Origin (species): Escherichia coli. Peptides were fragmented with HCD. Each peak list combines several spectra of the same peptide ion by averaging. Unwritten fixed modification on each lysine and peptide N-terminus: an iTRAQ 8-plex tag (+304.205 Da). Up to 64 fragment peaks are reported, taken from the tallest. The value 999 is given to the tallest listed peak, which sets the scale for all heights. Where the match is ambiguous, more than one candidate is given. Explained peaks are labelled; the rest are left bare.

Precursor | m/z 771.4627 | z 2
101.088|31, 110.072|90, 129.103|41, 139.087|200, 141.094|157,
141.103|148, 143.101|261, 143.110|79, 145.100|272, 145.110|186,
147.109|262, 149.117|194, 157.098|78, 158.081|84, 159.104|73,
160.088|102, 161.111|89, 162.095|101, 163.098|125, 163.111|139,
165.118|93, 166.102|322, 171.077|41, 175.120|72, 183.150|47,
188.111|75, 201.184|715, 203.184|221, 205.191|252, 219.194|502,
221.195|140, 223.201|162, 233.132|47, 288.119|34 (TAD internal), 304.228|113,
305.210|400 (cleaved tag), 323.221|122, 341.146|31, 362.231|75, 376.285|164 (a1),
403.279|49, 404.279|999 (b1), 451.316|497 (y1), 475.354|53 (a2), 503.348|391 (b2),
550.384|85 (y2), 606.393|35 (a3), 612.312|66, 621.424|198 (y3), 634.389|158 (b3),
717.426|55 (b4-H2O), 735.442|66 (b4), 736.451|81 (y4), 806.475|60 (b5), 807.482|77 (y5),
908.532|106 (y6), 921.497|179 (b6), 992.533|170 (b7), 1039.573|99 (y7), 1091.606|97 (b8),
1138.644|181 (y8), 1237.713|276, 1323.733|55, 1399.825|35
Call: VVMTADAVK
ID confidence: 99%
Backbone bonds with an ion: 8 of 8